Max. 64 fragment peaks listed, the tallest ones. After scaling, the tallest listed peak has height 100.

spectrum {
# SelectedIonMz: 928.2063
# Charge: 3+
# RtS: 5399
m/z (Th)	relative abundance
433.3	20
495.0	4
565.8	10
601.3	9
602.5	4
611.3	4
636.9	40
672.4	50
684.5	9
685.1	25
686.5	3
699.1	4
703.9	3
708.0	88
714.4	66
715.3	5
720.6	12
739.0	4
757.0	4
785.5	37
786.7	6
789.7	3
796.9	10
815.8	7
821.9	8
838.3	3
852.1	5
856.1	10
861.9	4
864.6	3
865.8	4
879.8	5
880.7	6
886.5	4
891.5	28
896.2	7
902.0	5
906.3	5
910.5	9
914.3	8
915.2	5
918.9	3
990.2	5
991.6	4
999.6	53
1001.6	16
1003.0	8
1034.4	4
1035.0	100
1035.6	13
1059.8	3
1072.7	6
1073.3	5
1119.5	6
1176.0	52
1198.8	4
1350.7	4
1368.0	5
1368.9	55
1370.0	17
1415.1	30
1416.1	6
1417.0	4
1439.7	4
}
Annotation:
- 433.3: y2+
- 714.4: y5+
- 785.5: y6+
- 1001.6: y8+
- 1072.7: y9+
- 1368.9: y12+
- 685.1: y12++
- 1439.7: y13+
- 720.6: y13++
- 495.0: b6++
- 1059.8: b7+
- 565.8: b8++
- 601.3: b9++
- 636.9: b10++
- 672.4: b11++
- 1415.1: b12+
- 708.0: b12++
- 856.1: b15++
- 891.5: b16++
- 999.6: b18++
- 1035.0: b19++
- 1176.0: b22++
- 715.3: y5+ isotope
- 786.7: y6+ isotope
- 1370.0: y12+ isotope
- 1416.1: b12+ isotope
Best candidate: (+229.16)-K(+229.16)STAAAAAAAAAPQAASEAPAIGK(+229.16) (near certain)
PTMs: a TMT 6/10/11-plex tag on the N-terminus, a TMT 6/10/11-plex tag on K1 and a TMT 6/10/11-plex tag on K24
Elemental formula: C113[13C]12H211N30[15N]3O37
Mass error: +0.5 ppm
Matched intensity: 79%
Cleavages seen: 12 of 23
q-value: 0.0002
Source protein: Ribosome biogenesis protein NSA1 (PAPYR_8257, A0ABQ8UCK6)
Order not shown by the fragments: K1-A6, P13-A15, S17-E18, P20-I22, G23-K24

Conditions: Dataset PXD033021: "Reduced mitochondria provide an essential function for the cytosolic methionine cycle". Taxonomy: Paratrimastix pyriformis. The sample: material: cells; tmt channels: differential centrifugation subcellular fractions (LOPIT). For digestion, trypsin was used. Peptides were fragmented with CID and the spectra were recorded on Orbitrap Fusion. Fragment m/z values are accurate only to about 0.5.